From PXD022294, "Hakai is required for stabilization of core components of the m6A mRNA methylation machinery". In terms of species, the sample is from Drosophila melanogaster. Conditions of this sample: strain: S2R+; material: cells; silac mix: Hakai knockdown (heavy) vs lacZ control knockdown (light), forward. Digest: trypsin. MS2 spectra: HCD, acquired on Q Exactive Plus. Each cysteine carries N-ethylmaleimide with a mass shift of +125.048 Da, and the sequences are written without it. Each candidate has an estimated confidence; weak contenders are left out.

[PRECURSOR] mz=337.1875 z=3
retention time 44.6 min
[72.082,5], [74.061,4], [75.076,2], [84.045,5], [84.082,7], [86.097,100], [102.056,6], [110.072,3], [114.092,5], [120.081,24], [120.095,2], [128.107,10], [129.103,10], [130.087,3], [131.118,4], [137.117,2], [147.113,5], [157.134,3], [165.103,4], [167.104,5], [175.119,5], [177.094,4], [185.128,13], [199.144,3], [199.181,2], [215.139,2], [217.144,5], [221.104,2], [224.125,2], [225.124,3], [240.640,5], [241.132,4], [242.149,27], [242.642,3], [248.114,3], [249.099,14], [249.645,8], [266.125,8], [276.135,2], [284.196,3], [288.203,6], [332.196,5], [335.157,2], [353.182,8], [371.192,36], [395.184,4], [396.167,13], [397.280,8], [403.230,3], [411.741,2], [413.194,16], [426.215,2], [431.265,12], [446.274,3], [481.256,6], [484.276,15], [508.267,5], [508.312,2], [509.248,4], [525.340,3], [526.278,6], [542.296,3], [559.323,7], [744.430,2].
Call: QHFILEGR(+10)
Estimated confidence: medium
Lower-ranked matches: QHFLLEGR(+10) (very low)
I/L variants: identical fragment masses.
Neutral mass: 1008.541 Da
Fragment assignments, assuming the first:
- immonium L/I, 86.097
- y3, 371.192
- y2, 242.149
- immonium F, 120.081
- b3, 413.194
- y4, 484.276
- b2-NH3, 249.099
- b3-NH3, 396.167
- y1, 185.128
- b2, 266.125
- y3-H2O, 353.182
- b4, 526.278
- immonium E, 102.056
- immonium E-H2O, 84.045
- b4-H2O, 508.267
- b3-H2O, 395.184
- y3-H2O++, 177.094
- b4-NH3, 509.248
- immonium H, 110.072
- b2-H2O, 248.114
- y2-NH3, 225.124
- y4++, 242.642
- y6, 744.430